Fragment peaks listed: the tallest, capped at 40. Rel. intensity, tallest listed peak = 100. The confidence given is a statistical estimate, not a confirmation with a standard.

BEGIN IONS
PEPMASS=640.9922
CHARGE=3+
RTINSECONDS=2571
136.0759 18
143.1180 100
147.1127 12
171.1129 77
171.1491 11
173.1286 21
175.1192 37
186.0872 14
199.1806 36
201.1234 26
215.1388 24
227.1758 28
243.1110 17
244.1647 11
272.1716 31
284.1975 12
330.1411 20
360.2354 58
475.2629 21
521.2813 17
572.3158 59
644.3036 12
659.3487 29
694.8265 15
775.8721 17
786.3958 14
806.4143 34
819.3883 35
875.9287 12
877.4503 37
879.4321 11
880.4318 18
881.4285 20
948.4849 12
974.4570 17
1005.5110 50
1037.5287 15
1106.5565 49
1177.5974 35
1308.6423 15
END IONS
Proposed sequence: AVISGGQMATGAAFSPDGKR, 99%
Mass error: +1.3 ppm
Bonds covered: 15 of 19
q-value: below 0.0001
From protein: Tol-Pal system protein TolB (tolB, Q1D0D0)
Protein positions: 233-252
Neutral mass: 1919.955 Da
Order not shown by the fragments: A1-V2, G5-Q7, G18-K19
What each peak is:
  143.1180 a2
  171.1129 b2
  572.3158 y5
  360.2354 y3
  1005.5110 y10
  1106.5565 y11
  877.4503 y8
  175.1192 y1
  819.3883 y17 2+
  1177.5974 y12
  806.4143 y7
  659.3487 y6
  201.1234 internal IS
  173.1286 internal IS-CO
  475.2629 y4
  330.1411 internal SGGQ
  243.1110 internal GGQ
  775.8721 y16 2+
  1308.6423 y13
  186.0872 internal GQ
  948.4849 y9
  284.1975 b3
  875.9287 y18 2+

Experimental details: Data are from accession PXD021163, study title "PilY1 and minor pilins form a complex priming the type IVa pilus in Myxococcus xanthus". The analysed material came from Myxococcus xanthus DK 1622. Sample conditions: strain: DK1622 derivative. Digested with trypsin. Note that the instrument was Q Exactive.